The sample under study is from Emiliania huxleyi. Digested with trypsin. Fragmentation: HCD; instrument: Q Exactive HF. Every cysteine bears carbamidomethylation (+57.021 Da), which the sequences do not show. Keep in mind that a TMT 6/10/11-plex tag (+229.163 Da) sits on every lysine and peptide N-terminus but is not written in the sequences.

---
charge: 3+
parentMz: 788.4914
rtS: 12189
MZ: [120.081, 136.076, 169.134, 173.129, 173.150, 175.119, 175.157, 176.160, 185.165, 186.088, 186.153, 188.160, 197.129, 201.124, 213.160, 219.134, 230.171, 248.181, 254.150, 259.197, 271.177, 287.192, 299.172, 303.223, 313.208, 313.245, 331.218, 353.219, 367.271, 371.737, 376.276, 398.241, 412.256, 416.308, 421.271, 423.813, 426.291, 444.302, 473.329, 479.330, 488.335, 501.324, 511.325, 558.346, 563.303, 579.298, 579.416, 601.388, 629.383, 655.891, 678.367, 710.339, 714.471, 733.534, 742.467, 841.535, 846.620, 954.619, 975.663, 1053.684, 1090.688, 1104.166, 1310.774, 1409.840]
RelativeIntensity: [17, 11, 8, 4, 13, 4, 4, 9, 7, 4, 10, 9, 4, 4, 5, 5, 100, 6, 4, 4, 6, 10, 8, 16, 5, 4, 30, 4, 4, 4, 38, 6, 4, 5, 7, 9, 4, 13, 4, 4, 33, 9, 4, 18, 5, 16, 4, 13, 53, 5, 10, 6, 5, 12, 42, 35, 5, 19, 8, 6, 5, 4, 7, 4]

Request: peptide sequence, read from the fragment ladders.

The neutral mass is 2362.452 Da for the 3+ precursor at m/z 788.4914.

y series, C-terminal end first, starting from the mass of water plus a proton (19.018):
y1 376.276: +357.258 = K(+229.16)
y2 733.534: +357.258 = K(+229.16)
y3 846.620: +113.086 = L/I
y4 975.663: +129.043 = E
y5 1090.688: +115.025 = D
y7 1310.774: +220.086 = a mass that would fit G + Y
y8 1409.840: +99.066 = V
MH+ - last y ion: 953.62 = an unread stretch

b ladder (N-terminus first), start = proton (1.007):
b1 331.218: +330.211 = T with the terminal +229.16
b2 444.302: +113.084 = L/I
b3 501.324: +57.022 = G
b4 558.346: +57.022 = G
b5 629.383: +71.037 = A
b6 742.467: +113.084 = L/I
b7 841.535: +99.068 = V
b8 954.619: +113.084 = L/I
b9 1053.684: +99.065 = V

Result: TLGGALVLV[220.086]DELKK, incomplete where a mass is shown. Leu and Ile weigh the same, so both are written L.

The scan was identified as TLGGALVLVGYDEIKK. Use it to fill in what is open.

- GY: calculated 220.085, observed 220.086
Calculated mass 2362.444 Da; observed 2362.452 Da.

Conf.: 99%
What each peak is: imm Y at 136.076, LV-CO internal at 185.165, GGA internal at 186.088, LV internal at 213.160, tag ion at 230.171, LGGA internal at 299.172, a1 at 303.223, b1 at 331.218, y2++ at 367.271, y1 at 376.276, a2 at 416.308, y3++ at 423.813, b2-H2O at 426.291, b2 at 444.302, a3 at 473.329, y4-H2O++ at 479.330, y4++ at 488.335, b3 at 501.324, b4 at 558.346, a5 at 601.388, b5 at 629.383, y7++ at 655.891, a6 at 714.471, y2 at 733.534, b6 at 742.467, b7 at 841.535, y3 at 846.620, b8 at 954.619, y4 at 975.663, b9 at 1053.684, y5 at 1090.688, y7 at 1310.774, y8 at 1409.840